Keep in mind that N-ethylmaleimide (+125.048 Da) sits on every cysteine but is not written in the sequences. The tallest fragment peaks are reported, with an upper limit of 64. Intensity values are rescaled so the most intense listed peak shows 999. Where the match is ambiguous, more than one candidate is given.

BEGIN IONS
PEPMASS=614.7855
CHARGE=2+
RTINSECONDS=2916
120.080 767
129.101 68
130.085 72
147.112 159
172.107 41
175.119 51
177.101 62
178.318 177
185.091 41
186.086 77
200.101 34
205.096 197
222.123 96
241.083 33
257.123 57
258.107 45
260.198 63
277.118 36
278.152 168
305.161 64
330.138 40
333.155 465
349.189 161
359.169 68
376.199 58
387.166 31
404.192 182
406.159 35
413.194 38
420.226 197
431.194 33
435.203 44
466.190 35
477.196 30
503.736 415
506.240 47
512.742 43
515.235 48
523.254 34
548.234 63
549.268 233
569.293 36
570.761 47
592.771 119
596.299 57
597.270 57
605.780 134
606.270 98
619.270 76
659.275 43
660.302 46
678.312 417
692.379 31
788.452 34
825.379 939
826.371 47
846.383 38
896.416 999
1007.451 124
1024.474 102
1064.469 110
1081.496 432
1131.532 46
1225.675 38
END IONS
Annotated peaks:
m/z 896.416: y8
m/z 825.379: y7
m/z 120.080: immonium F
m/z 333.155: b3
m/z 1081.496: y10
m/z 678.312: y6
m/z 503.736: y9-H2O++
m/z 549.268: y5
m/z 205.096: b2
m/z 420.226: y4
m/z 404.192: b4
m/z 278.152: y2
m/z 349.189: y3
m/z 147.112: y1
m/z 605.780: precursor-H2O++
m/z 1007.451: y9-NH3
m/z 1024.474: y9
m/z 606.270: precursor-NH3++
m/z 186.086: int GQ
m/z 130.085: y1-NH3
m/z 129.101: y1-H2O
m/z 305.161: a3
m/z 177.101: a2
m/z 376.199: a4
m/z 257.123: int GQA
m/z 660.302: y6-H2O
m/z 512.742: y9++
m/z 172.107: int QA-CO
m/z 413.194: y7++
m/z 277.118: int FE
m/z 406.159: int FEE
m/z 200.101: int QA
m/z 387.166: b4-NH3
m/z 477.196: int AFEE
Suggested sequence: FGQAFEEAAMK, 99%
Bonds covered: 10 of 10
Precursor neutral mass: 1227.556 Da

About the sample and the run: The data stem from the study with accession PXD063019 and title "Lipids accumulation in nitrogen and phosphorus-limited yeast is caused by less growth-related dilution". The study's record names Yarrowia lipolytica and Rhodotorula toruloides. The sample: strain: IFO0880; material: cells; method: label-free data-dependent acquisition, Orbitrap Fusion Lumos. The digesting enzyme was trypsin. Acquired with HCD fragmentation.